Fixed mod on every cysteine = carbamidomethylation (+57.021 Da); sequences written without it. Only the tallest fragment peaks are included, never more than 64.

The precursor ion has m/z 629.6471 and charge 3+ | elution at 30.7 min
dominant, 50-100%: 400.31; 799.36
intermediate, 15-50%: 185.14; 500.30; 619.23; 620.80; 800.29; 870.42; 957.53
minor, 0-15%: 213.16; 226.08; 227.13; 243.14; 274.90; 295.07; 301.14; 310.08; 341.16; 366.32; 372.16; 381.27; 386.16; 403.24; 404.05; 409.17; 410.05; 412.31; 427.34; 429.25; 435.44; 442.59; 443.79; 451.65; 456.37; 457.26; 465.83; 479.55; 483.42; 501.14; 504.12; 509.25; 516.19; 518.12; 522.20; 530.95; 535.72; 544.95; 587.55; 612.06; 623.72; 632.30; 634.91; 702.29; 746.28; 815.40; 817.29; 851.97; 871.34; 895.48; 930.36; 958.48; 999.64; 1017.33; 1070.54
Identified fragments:
y(3) +PQK 372.16
y(4) +G 429.25
y(5) +S 516.19
y(7) +DA 702.29
y(8) +P 799.36
y(8)++ 400.31
y(9) +A 870.42
y(10) +S 957.53
y(11) +I 1070.54
y(13)++ +PT 634.91
y(17)++ 851.97
y(18)++ +S 895.48
b(2) +PS 185.14
b(6) 619.23
b(8) +PT 817.29
b(8)++ 409.17
b(9) +I 930.36
b(9)++ 465.83
b(10)++ +S 509.25
b(11)++ +A 544.95
b(10)-H2O++ 500.30
y(11)++ or b(11)-H2O++ 535.72
y(8) isotope 800.29
y(9) isotope 871.34
y(10) isotope 958.48
Ranking:
  PSPEHAPTISAPDASGPQK (99%)
Modifications: none; Elemental formula: C81H127N23O29; Monoisotopic mass: 1885.9170 Da; Explained intensity: 62%; Cleavages seen: 11 of 18; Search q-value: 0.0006; Protein: Peroxisomal biogenesis factor 19 (Pex19, Q8VCI5); Taxon: Mus musculus; Neutral mass: 1885.919 Da; Order taken from the database: P3-A6, P7-T8, D13-A14, P17-K19

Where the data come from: This one is from Mus musculus. The sample: material: oncogene-expressing (E1A, HRas G12V) mouse embryonic fibroblasts; genotype: control shRNA (Renilla); medium: DMEM with 10% FBS. Enzymatic digestion was performed using trypsin. Precursors were fragmented using HCD; instrument: Orbitrap Eclipse. Fragment m/z values are accurate only to about 0.5.